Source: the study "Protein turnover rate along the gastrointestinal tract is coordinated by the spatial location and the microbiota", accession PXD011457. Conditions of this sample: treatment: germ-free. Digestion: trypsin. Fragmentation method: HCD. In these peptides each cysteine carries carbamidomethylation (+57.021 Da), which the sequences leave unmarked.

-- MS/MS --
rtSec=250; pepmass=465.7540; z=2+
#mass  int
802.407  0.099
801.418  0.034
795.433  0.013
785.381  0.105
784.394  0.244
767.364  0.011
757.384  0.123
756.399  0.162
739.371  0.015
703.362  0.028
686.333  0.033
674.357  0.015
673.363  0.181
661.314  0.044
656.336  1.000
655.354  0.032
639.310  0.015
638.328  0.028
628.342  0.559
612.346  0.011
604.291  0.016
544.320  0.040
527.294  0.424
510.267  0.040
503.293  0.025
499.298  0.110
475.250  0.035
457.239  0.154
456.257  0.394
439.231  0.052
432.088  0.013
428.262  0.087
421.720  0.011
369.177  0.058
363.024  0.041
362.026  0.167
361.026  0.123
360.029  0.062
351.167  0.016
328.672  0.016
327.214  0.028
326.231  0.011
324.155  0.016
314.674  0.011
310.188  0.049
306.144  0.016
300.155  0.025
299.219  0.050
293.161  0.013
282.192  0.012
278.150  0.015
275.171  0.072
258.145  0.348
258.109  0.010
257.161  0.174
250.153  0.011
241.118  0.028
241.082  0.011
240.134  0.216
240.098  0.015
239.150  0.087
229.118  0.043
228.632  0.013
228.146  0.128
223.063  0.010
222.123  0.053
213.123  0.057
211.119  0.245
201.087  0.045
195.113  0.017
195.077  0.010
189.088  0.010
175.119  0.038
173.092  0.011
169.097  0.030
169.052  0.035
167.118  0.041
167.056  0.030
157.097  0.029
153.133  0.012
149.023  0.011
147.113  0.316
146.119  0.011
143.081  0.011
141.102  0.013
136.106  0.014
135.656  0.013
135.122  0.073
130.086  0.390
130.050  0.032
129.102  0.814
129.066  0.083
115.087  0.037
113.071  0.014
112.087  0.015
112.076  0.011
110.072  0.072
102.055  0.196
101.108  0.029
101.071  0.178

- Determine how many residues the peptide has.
  It has 8 residues.

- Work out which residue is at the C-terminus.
  K, that is, lysine.

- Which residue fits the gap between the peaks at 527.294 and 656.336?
  Gap: 129.042 | Match: glutamate (E) | Residue mass: 129.043

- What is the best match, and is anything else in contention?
  ARVEAEQK
Certainty: very high, 99%
Other possibilities: none close

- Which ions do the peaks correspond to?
  101.07 immonium Q | 101.11 immonium K | 102.06 immonium E | 112.09 immonium R-NH3 | 129.10 y1-H2O | 130.09 y1-NH3 | 147.11 y1 | 173.09 int(EA-CO) | 201.09 int(EA) | 211.12 b2-NH3 | 228.15 b2 | 228.63 b4 2+ | 229.12 int(VE) | 240.10 int(EQ-H2O) | 257.16 y2-H2O | 258.11 int(EQ) | 258.15 y2-NH3 | 275.17 y2 | 299.22 a3 | 300.16 int(VEA) | 310.19 b3-NH3 | 327.21 b3 | 328.67 b6 2+ | 421.72 y7-NH3 2+ | 428.26 a4 | 439.23 b4-NH3 | 456.26 b4 | 457.24 p-NH3 2+ | 475.25 y4 | 499.30 a5 | 510.27 b5-NH3 | 527.29 b5 | 604.29 y5 | 628.34 a6 | 638.33 b6-H2O | 639.31 b6-NH3 | 656.34 b6 | 686.33 y6-NH3 | 703.36 y6 | 756.40 a7 | 767.36 b7-NH3 | 784.39 b7

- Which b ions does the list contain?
  b2, b3, b4, b5, b6 and b7.

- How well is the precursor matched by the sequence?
  The calculated m/z equals 465.7538; accordingly, the error equals +0.4 ppm.